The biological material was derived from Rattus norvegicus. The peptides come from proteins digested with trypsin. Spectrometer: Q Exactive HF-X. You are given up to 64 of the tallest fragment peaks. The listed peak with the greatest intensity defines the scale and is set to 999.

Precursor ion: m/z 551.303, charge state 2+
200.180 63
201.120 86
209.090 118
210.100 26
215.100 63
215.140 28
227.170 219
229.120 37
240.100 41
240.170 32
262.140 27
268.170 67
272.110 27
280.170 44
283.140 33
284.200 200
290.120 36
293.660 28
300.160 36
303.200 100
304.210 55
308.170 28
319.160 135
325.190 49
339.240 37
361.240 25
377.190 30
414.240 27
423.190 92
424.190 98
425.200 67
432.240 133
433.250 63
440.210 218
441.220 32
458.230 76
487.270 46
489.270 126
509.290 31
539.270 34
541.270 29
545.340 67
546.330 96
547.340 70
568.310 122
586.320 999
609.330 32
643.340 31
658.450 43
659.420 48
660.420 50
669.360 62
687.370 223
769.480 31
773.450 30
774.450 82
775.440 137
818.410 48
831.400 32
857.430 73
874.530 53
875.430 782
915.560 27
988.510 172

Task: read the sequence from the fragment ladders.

Precursor: m/z 551.303; charge: 2+; neutral mass: 1100.591 Da.

The y-ion series, read from the C-terminus, with a start of 19.018 (water plus a proton):
y2 262.140: +243.122 = a gap that could be D + K, or R + S
y3 319.160: +57.020 = G
y4 432.240: +113.080 = L/I
y5 489.270: +57.030 = G
y6 586.320: +97.050 = P
y7 687.370: +101.050 = T
y8 818.410: +131.040 = M
y9 875.430: +57.020 = G
y10 988.510: +113.080 = L/I
Going from the last y ion to the whole peptide (MH+): 113.09 = L/I

These singly charged ions give only part of the sequence: LLGMTPGLG<gap 243.122>. L is written for L/I.

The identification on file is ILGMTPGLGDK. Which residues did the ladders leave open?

- DK: calculated 243.122, observed 243.122
The peptide's calculated mass is 1100.590 Da.

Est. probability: 99%
Peak identities: y2 +DK (262.140), y3 +G (319.160), y4 +L (432.240), y5 +G (489.270), y6 +P (586.320), y6++ (293.660), y7 +T (687.370), y8 +M (818.410), y9 +G (875.430), y10 +L (988.510), b3 +ILG (284.200), y4-H2O (414.240), y6-H2O (568.310), y7-H2O (669.360), y9-H2O (857.430), internal-PGLG (325.190)